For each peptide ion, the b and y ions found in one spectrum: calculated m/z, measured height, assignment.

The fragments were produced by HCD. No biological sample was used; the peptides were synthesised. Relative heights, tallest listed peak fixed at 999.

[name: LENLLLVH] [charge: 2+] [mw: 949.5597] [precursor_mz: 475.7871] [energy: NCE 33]
156.077 ... 999 y1
243.134 ... 519 b2
255.145 ... 619 y2
357.177 ... 340 b3
368.229 ... 390 y3
470.261 ... 120 b4
481.313 ... 320 y4
583.345 ... 90 b5
594.397 ... 120 y5
708.440 ... 350 y6
837.483 ... 200 y7
$$$$

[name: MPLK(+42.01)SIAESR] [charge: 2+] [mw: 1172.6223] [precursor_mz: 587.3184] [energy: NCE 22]
175.119 ... 20 y1
229.101 ... 60 b2
262.151 ... 280 y2
342.185 ... 140 b3
391.194 ... 70 y3
462.231 ... 130 y4
473.272 ... 210 y8++
512.290 ... 280 b4
521.798 ... 999 y9++
575.315 ... 110 y5
599.322 ... 60 b5
662.347 ... 440 y6
712.406 ... 50 b6
783.443 ... 40 b7
832.452 ... 210 y7
912.486 ... 160 b8
945.536 ... 160 y8
1042.589 ... 120 y9
$$$$

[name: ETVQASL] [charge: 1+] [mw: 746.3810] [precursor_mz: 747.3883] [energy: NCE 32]
132.102 ... 208 y1
219.134 ... 749 y2
231.098 ... 999 b2
330.166 ... 395 b3
418.230 ... 500 y4
458.225 ... 687 b4
529.262 ... 583 b5
$$$$

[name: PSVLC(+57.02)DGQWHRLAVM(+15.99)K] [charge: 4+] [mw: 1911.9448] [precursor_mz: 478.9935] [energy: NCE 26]
147.113 ... 95 y1
185.092 ... 285 b2
284.160 ... 428 b3
294.148 ... 95 y2
352.864 ... 95 y8+++
367.223 ... 190 y6++
393.217 ... 143 y3
397.245 ... 571 b4
414.557 ... 523 y10+++
435.753 ... 380 y7++
446.212 ... 48 b11+++
452.900 ... 48 y11+++
464.254 ... 48 y4
506.243 ... 190 y12+++
528.792 ... 999 y8++
543.938 ... 571 y13+++
557.275 ... 143 b5
576.961 ... 238 y14+++
589.620 ... 95 b15+++
592.821 ... 238 y9++
605.971 ... 285 y15+++
621.332 ... 619 y10++
668.814 ... 48 b11++
672.302 ... 285 b6
678.846 ... 761 y11++
758.861 ... 809 y12++
815.403 ... 571 y13++
857.382 ... 48 b8
$$$$

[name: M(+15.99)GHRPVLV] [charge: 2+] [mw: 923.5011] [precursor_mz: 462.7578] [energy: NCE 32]
118.086 ... 260 y1
205.064 ... 60 b2
231.170 ... 290 y2
249.616 ... 50 b4++
298.142 ... 130 b5++
342.123 ... 60 b3
347.676 ... 999 b6++
360.729 ... 270 y6++
389.240 ... 90 y7++
404.218 ... 380 b7++
427.292 ... 110 y4
498.224 ... 250 b4
583.393 ... 270 y5
694.345 ... 500 b6
720.452 ... 270 y6
777.473 ... 230 y7
807.429 ... 220 b7
$$$$

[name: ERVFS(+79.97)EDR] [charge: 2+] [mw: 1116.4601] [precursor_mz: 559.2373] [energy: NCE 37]
175.119 ... 999 y1
286.151 ... 160 b2
290.146 ... 509 y2
385.219 ... 60 b3
419.188 ... 60 y3
532.288 ... 80 b4
$$$$

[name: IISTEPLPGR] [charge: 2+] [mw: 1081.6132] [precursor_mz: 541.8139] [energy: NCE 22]
227.175 ... 480 b2
270.169 ... 10 y5++
314.207 ... 90 b3
329.193 ... 90 y3
334.690 ... 10 y6++
415.255 ... 20 b4
428.730 ... 70 y8++
442.277 ... 10 y4
485.272 ... 50 y9++
539.330 ... 859 y5
544.298 ... 220 b5
668.373 ... 110 y6
754.435 ... 20 b7
769.420 ... 120 y7
856.452 ... 999 y8
969.536 ... 30 y9
$$$$

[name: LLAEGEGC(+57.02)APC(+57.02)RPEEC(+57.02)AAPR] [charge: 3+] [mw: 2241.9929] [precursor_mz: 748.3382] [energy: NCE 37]
175.119 ... 100 y1
227.175 ... 689 b2
272.172 ... 130 y2
298.213 ... 130 b3
343.209 ... 60 y3
414.246 ... 30 y4
427.255 ... 10 b4
465.211 ... 10 y8++
543.261 ... 50 y9++
574.277 ... 130 y5
623.277 ... 40 y10++
671.803 ... 370 y11++
703.319 ... 110 y6
707.322 ... 250 y12++
770.848 ... 10 b14++
787.337 ... 120 y13++
815.848 ... 639 y14++
880.369 ... 170 y15++
908.880 ... 899 y16++
929.415 ... 330 y8
973.401 ... 420 y17++
1008.920 ... 999 y18++
1065.462 ... 120 y19++
$$$$